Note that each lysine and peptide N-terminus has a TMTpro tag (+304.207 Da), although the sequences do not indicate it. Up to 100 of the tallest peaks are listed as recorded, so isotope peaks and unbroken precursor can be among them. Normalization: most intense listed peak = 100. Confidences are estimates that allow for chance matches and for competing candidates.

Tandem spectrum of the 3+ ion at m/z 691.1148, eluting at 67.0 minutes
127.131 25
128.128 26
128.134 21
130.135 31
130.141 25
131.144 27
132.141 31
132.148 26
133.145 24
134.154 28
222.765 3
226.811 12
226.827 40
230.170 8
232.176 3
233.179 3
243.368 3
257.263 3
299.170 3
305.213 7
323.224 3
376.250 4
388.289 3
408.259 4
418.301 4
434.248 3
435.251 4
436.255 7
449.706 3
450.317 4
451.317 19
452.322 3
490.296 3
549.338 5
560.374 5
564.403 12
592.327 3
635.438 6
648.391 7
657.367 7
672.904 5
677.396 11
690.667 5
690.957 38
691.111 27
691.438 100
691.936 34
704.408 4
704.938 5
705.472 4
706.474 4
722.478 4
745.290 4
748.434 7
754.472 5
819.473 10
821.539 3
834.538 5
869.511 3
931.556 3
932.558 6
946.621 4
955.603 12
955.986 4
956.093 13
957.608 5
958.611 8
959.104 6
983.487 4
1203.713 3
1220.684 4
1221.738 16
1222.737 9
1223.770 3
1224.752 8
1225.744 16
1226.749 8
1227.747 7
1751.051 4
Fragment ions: 451.317: y1; 564.403: y2; 1221.738: y9; 418.301: b1; 648.391: b7 2+; 704.938: b8 2+; 754.472: b9 2+; 1203.713: y9-H2O; 691.111: p 3+; 305.213: intact tag; 127.131: reporter; 128.128: reporter; 128.134: reporter; 130.135: reporter; 130.141: reporter; 131.144: reporter; 132.141: reporter; 132.148: reporter; 133.145: reporter; 134.154: reporter; 452.322: y1 isotope; 1222.737: y9 isotope
Interpretation: IKATGESIVLK (99%)
PTMs: only the fixed ones | Chemical formula: C76[13C]21H170N16[15N]6O25 | Calculated monoisotopic mass: 2070.3234 Da | Bond coverage: 6 of 10 | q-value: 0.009 | Observed mass: 2070.323 Da
Another precursor seems to contribute: MLQAAIK (2+, m/z 691.94): 549.338: b2; 635.438: y3; 677.396: b3; 706.474: y4; 748.434: b4; 819.473: b5; 834.538: y5; 932.558: b6

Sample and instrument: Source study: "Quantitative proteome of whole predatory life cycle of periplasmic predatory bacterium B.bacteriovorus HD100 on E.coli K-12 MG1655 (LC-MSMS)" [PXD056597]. The sample derives from Bdellovibrio bacteriovorus HD100. Experimental condition: strain: HD100 and K-12 MG1655; material: cell pellet; genotype: wild type; medium: Ca/HEPES buffer. enzyme=trypsin. Measured on Orbitrap Fusion Lumos.